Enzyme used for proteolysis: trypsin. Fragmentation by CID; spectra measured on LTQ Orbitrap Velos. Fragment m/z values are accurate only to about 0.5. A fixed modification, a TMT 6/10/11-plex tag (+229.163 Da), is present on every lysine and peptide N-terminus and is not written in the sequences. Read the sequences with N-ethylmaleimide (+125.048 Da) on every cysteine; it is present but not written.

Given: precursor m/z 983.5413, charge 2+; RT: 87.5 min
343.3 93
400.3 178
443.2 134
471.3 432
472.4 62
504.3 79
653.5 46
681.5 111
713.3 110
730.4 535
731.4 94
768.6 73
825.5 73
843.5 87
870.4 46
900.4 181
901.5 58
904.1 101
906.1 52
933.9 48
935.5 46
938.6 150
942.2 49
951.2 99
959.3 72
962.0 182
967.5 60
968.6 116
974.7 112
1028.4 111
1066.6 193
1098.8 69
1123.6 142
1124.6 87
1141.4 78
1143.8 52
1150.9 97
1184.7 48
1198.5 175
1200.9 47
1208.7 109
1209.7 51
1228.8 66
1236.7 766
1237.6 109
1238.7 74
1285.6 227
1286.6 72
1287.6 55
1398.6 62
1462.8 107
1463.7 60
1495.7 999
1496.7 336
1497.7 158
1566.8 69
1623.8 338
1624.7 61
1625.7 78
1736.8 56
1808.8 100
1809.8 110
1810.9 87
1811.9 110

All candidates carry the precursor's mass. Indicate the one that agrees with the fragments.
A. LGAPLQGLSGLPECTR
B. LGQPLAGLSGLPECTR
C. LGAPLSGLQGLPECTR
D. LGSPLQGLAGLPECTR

Answer: C
Totals of matched b and y ions: 17 for A, 13 for B, 23 for C and 14 for D.

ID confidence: secure
Assigned peaks:
  343.3 b1
  400.3 b2
  443.2 a3
  471.3 b3
  472.4 b3 13C
  504.3 y3
  653.5 a5
  681.5 b5
  713.3 y5-NH3
  730.4 y5
  731.4 y5 13C
  768.6 b6
  825.5 b7
  843.5 y6
  900.4 y7
  901.5 y7 13C
  938.6 b8
  974.7 parent-H2O^2
  1028.4 y8
  1066.6 b9
  1123.6 b10
  1124.6 b10 13C
  1141.4 y9
  1198.5 y10
  1236.7 b11
  1237.6 b11 13C
  1285.6 y11
  1286.6 y11 13C
  1398.6 y12
  1462.8 b13
  1463.7 b13 13C
  1495.7 y13
  1496.7 y13 13C
  1566.8 y14
  1623.8 y15
  1624.7 y15 13C